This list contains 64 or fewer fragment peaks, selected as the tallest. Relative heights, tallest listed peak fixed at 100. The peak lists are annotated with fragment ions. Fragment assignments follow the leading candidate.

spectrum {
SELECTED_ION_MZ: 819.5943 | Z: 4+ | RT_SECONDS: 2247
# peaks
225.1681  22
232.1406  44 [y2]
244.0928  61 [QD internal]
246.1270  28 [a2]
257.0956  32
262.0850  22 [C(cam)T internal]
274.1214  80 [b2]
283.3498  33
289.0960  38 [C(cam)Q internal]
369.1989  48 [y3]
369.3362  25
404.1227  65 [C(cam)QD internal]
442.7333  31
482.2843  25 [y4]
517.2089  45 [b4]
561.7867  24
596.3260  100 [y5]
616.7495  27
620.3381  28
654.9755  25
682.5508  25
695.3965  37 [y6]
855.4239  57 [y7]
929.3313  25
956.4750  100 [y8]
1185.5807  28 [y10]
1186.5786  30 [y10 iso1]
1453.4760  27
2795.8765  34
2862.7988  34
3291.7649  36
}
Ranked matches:
1. LC(cam)QDINEC(cam)ETGEHQC(cam)TDTQTC(cam)VNIHGR: high
Molecular formula: C127H203N43O51S4
Calculated monoisotopic mass: 3274.3496 Da
Error: -0.5 ppm
Matched intensity: 65%
Bonds covered: 10 of 26
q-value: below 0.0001
Source protein: EGF containing fibulin extracellular matrix protein 2a (efemp2a, A0A8C4HQY5)

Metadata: This sample is of Dicentrarchus labrax origin. Experimental condition: material: liver; time: 85 days of feeding. Digested with trypsin. Instrument | Q Exactive.